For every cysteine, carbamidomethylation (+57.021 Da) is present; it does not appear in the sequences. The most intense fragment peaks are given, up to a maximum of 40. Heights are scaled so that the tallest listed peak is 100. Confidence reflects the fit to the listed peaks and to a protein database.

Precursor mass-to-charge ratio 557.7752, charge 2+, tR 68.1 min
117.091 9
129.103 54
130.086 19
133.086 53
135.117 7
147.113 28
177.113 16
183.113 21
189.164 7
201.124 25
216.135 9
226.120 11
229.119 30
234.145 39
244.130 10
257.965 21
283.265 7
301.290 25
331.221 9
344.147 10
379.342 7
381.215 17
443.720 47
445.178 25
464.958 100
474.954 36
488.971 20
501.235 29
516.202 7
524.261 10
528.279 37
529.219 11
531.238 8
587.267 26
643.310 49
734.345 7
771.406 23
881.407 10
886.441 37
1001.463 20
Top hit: LDDKDFFSK
Confidence in the match: 0.99
Mods: none
Elemental formula: C51H75N11O17
Backbone bonds with an ion: 8 of 8
From protein: Copine-4 (CPNE4, Q96A23)
Organism: Homo sapiens
Observed mass: 1113.536 Da
Order not fixed by the main ion series: none
Fragment matches:
117.091 9 unassigned
129.103 54 y1-H2O
130.086 19 y1-NH3
133.086 53 unassigned
135.117 7 unassigned
147.113 28 y1
177.113 16 unassigned
183.113 21 unassigned
189.164 7 unassigned
201.124 25 a2
216.135 9 y2-H2O
226.120 11 unassigned
229.119 30 b2
234.145 39 y2
244.130 10 internal-DK
257.965 21 unassigned
283.265 7 unassigned
301.290 25 unassigned
331.221 9 unassigned
344.147 10 b3
379.342 7 unassigned
381.215 17 y3
443.720 47 y7++
445.178 25 unassigned
464.958 100 unassigned
474.954 36 unassigned
488.971 20 unassigned
501.235 29 y8++
516.202 7 unassigned
524.261 10 unassigned
528.279 37 y4
529.219 11 unassigned
531.238 8 unassigned
587.267 26 b5
643.310 49 y5
734.345 7 b6
771.406 23 y6
881.407 10 b7
886.441 37 y7
1001.463 20 y8

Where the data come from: The sample was obtained from Homo sapiens. The proteins were cleaved with trypsin. Precursor fragmentation: HCD.